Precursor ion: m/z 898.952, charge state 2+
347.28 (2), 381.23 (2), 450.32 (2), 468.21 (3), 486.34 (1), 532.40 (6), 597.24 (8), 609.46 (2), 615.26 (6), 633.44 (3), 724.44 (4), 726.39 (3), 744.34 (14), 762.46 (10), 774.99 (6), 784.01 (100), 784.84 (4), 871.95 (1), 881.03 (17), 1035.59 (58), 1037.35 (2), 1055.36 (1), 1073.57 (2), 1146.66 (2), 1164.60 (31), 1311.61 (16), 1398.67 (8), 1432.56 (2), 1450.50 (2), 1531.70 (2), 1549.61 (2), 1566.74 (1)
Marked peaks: 347.28: y3; 381.23: b4-18; 468.21: b5-18; 609.46: y5; 615.26: b6-18; 633.44: b6; 724.44: y6; 726.39: y13-18(2+); 744.34: b7-18; 762.46: b7; 774.99: y14-18(2+); 784.01: y14(2+); 1035.59: y9; 1073.57: b10; 1146.66: y10-18; 1164.60: y10; 1311.61: y11; 1398.67: y12; 1450.50: b13; 1531.70: b14-18
Possible identities:
  ETPASFEPTIDYVVTK, near certain, 99%
Elemental formula: C82H125N17O28
Share of listed intensity explained: 86%
Bonds covered: 8 of 15
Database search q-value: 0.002
Neutral mass: 1795.889 Da

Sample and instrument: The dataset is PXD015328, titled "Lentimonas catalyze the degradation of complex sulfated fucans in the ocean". The digest was prepared with trypsin. Instrument and fragmentation method: LTQ Orbitrap, CID. Fragment tolerance: 0.5 m/z.